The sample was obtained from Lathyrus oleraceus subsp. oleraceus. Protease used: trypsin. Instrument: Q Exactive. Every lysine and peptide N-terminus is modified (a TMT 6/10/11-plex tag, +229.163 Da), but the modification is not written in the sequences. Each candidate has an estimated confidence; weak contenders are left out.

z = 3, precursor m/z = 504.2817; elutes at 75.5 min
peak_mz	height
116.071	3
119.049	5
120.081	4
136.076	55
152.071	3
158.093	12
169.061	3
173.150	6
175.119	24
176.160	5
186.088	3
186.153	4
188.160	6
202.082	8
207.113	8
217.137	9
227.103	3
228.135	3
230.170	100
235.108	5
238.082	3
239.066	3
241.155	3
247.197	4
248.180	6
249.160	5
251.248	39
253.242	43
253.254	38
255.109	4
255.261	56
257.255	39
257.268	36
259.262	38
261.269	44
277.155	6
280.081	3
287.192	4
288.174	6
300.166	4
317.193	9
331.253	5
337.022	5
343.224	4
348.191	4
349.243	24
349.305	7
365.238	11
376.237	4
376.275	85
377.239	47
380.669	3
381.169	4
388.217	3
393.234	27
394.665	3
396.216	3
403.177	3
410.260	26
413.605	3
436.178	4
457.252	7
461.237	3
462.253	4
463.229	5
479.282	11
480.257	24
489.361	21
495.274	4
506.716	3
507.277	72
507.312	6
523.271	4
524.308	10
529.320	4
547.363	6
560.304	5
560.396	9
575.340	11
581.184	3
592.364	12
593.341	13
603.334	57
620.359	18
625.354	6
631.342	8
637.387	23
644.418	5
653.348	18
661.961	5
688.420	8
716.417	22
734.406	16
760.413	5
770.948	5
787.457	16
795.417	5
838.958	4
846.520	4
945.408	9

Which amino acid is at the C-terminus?
Arginine [R].

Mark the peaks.
m/z 175.119: y1
m/z 317.193: y3
m/z 480.257: y4
m/z 593.341: y5
m/z 795.417: y7
m/z 377.239: b1
m/z 603.334: b3
m/z 716.417: b4
m/z 787.457: b5
m/z 158.093: y1-NH3
m/z 300.166: y3-NH3
m/z 463.229: y4-NH3
m/z 349.243: a1
m/z 575.340: a3
m/z 688.420: a4
m/z 348.191: internal IYA
m/z 120.081: Imm-F
m/z 136.076: Imm-Y
m/z 230.170: whole tag

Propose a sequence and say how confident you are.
{"FPELAMIYAAR": 0.99}

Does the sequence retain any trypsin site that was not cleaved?
None were missed.

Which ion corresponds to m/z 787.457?
m/z: 787.457 | Ion: b5 | Description: the first 5 residues (FPELA), charge 1+

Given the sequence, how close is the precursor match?
Expected m/z 504.2812; deviation +1.1 ppm.